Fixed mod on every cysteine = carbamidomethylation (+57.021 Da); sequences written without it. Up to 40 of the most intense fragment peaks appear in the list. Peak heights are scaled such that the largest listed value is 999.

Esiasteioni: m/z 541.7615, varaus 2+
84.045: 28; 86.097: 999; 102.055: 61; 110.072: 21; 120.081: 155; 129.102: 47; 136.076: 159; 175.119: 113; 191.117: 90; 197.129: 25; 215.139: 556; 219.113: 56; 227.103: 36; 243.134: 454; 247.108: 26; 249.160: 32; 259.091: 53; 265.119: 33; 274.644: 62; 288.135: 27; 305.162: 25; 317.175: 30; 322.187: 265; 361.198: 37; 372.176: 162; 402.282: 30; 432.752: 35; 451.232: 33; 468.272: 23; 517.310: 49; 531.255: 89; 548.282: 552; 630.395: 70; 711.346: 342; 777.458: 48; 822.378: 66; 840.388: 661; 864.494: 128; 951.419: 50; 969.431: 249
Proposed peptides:
- IEEYPEFR - 99%
Chemical formula: C50H71N11O16
Calculated monoisotopic mass: 1081.5080 Da
Precursor error: +0.4 ppm
Species: Sordaria macrospora
Observed mass: 1081.508 Da
Termini: one end was not made by the enzyme
Stretches of unproven order: none
Peak assignments: 86.097 imm. L/I, 840.388 y6, 215.139 a2, 548.282 y4, 243.134 b2, 711.346 y5, 322.187 y2, 969.431 y7, 372.176 b3, 136.076 imm. Y, 120.081 imm. F, 175.119 y1, 531.255 y4-NH3, 822.378 y6-H2O, 274.644 y4 2+, 102.055 imm. E, 259.091 int. EE, 951.419 y7-H2O, 227.103 int. PE, 451.232 y3, 84.045 imm. E-H2O, 305.162 y2-NH3

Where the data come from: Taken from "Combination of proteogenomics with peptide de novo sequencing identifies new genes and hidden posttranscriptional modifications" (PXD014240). Species of origin: Sordaria macrospora. Conditions of this sample: strain: R19027 (wild type); genotype: wild type; genome: PRJNA391581; material: mycelium; time: 7 days; medium: BMM liquid medium; method: trypsin digestion, pH 8. Digested with trypsin.